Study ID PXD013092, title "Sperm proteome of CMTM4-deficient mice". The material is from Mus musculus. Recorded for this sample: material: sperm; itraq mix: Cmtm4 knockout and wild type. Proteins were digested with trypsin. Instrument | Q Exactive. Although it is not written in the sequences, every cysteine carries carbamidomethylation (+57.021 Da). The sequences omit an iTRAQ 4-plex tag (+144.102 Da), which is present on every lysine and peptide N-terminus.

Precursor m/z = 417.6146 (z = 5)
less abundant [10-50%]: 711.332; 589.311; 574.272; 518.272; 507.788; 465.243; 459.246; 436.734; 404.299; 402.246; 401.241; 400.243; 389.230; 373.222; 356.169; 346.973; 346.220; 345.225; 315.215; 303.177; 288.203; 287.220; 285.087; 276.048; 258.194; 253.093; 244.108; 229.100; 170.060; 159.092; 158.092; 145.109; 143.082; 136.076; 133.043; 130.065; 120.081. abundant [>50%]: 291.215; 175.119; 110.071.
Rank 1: IDLDRDGIISMHDFHR
Confidence: confident
Not ruled out: nothing close
Mods: only the fixed ones
Chemical formula: C87[13C]3H142N27[15N]O27S
Calculated mass: 2083.0391 Da
Precursor mass error: -1.2 ppm
Protein: EF-hand calcium-binding domain-containing protein 6 (Efcab6, Q6P1E8)
Species: Mus musculus
Order not fixed by the main ion series: L3-D6, I8-M11, F14-H15
Matched peaks: 110.071 = H immonium; 120.081 = F immonium; 145.109 = tag ion; 158.092 = y1-NH3+; 175.119 = y1+; 253.093 = int(HD); 258.194 = b1+; 345.225 = a2+; 356.169 = y5++; 373.222 = b2+; 436.734 = b6++; 459.246 = y3+; 465.243 = b7++; 574.272 = y4+; 711.332 = y5+